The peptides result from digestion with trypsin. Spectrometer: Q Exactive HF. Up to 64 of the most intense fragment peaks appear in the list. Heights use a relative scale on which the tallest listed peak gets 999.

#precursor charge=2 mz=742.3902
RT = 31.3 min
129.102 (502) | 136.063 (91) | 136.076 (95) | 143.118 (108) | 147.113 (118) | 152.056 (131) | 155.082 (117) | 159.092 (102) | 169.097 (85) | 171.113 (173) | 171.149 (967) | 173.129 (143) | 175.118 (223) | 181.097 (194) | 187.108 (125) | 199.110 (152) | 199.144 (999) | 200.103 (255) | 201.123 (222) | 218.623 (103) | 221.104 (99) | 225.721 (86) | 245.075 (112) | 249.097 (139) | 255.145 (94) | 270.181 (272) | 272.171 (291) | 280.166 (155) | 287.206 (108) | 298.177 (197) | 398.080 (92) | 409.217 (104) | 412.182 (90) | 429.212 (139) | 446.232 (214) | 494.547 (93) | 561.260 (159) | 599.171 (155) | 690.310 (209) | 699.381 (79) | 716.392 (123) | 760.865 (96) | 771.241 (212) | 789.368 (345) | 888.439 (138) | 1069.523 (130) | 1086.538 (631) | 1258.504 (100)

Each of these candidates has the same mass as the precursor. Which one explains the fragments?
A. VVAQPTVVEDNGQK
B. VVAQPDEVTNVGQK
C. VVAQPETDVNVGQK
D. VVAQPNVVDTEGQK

(A)
Matched b and y ions per candidate: 9 for A, 4 for B, 4 for C and 4 for D.

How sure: 99%
Matched peaks: y1 = 147.11; y4 = 446.23; y5 = 561.26; y6 = 690.31; y7 = 789.37; y8 = 888.44; y10 = 1086.54; b2 = 199.14; b3 = 270.18; y1-H2O = 129.10; y4-NH3 = 429.21; y10-NH3 = 1069.52; a2 = 171.15; internal VA-CO = 143.12; internal VA = 171.11; internal TV-CO = 173.13; internal AQ = 200.10; internal TV = 201.12; internal ED = 245.08; internal PTV-H2O = 280.17; internal PTV = 298.18